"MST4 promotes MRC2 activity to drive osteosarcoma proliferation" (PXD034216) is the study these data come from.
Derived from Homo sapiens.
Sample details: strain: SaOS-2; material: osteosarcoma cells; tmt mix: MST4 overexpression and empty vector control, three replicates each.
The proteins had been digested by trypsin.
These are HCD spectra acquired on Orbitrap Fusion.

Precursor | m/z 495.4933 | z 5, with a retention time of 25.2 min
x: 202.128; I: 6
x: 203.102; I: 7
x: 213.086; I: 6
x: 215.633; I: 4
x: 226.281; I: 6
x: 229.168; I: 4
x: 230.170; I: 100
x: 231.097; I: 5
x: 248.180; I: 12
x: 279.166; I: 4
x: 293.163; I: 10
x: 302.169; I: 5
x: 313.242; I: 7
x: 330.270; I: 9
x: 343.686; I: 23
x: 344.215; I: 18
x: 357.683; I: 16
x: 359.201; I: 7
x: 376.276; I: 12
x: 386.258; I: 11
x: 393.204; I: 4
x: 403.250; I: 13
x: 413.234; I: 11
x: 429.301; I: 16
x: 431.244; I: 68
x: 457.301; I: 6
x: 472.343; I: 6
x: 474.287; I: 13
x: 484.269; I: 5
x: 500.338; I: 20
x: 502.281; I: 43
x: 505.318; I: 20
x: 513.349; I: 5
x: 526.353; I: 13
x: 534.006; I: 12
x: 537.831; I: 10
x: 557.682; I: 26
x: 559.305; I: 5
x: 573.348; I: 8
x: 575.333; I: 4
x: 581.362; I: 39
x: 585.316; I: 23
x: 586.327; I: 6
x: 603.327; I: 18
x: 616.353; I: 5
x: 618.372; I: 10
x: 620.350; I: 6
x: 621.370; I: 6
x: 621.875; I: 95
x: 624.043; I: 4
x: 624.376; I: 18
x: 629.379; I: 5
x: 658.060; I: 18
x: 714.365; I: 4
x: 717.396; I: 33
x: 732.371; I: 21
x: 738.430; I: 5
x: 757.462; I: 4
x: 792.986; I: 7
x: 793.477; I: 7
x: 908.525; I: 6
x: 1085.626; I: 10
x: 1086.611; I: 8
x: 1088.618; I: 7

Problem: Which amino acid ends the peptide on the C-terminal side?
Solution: Lysine (K)

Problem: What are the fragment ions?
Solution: 376.276 y1 | 505.318 y2 | 717.396 y4 | 359.201 y4²⁺ | 537.831 y5²⁺ | 573.348 y6²⁺ | 621.875 y7²⁺ | 534.006 y8³⁺ | 557.682 y9³⁺ | 581.362 y10³⁺ | 624.376 y11³⁺ | 658.060 y12³⁺ | 344.215 b1 | 431.244 b2 | 502.281 b3 | 603.327 b4 | 732.371 b5 | 616.353 b8²⁺ | 413.234 b2-H2O | 484.269 b3-H2O | 585.316 b4-H2O | 714.365 b5-H2O | 403.250 a2 | 474.287 a3 | 575.333 a4 | 203.102 internal TE-CO | 213.086 internal PD | 231.097 internal TE | 429.301 internal AK[+229.1629] | 500.338 internal AAK[+229.1629] | 526.353 internal AK[+229.1629]P | 629.379 internal EAAK[+229.1629] | 738.430 internal PAK[+229.1629]PD | 230.170 whole tag

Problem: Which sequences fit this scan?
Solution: [+229.1629]-NSATEAAK[+229.1629]PAK[+229.1629]PDEK[+229.1629]
ID confidence: near certain

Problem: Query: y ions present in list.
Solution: y1, y2, y4, y5, y6, y7, y8, y9, y10, y11 and y12.

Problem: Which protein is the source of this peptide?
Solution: Exosome RNA helicase MTR4 (MTREX, P42285), residues 709 to 723.

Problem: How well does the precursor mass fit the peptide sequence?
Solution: Theory gives m/z 495.4945; the error is then -2.3 ppm.